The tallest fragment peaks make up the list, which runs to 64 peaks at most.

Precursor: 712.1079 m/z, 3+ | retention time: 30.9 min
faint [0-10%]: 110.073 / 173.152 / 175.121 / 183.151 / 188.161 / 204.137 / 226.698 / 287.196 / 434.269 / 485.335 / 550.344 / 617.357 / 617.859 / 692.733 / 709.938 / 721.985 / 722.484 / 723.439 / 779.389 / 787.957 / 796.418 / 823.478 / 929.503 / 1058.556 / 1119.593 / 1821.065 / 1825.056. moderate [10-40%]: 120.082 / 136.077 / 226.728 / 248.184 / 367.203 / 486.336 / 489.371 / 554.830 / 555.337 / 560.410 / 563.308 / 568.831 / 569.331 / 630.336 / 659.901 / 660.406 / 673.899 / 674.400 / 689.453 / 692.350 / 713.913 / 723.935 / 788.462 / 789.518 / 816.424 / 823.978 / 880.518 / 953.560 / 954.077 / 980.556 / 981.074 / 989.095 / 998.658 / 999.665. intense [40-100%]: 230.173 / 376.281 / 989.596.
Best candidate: (tmt)-GFEESK(tmt)PIVEALK(tmt)
Probability correct: 99%
Modifications: a TMT 6/10/11-plex tag on the N-terminus, a TMT 6/10/11-plex tag on K6 and a TMT 6/10/11-plex tag on K13 | Error: +17.1 ppm | Share of listed intensity explained: 37% | Bonds covered: 12 of 12 | Observed mass: 2133.302 Da | Order taken from the database: none
Explained peaks: 376.281 -> y1, 489.371 -> y2, 560.410 -> y3, 689.453 -> y4, 998.658 -> y7, 721.985 -> y9++, 287.196 -> b1, 434.269 -> b2, 563.308 -> b3, 692.350 -> b4, 779.389 -> b5, 568.831 -> b6++, 617.357 -> b7++, 673.899 -> b8++, 723.439 -> b9++, 787.957 -> b10++, 823.478 -> b11++, 120.082 -> F immonium, 230.173 -> whole tag, 617.859 -> b7++ iso1, 722.484 -> y9++ iso1, 723.935 -> b9++ iso1

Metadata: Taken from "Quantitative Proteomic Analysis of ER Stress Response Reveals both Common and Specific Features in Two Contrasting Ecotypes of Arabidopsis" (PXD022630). The sample comes from Arabidopsis thaliana. Conditions of this sample: material: whole seedlings. Digestion enzyme: trypsin. Acquisition details: instrument Q Exactive, fragmentation HCD.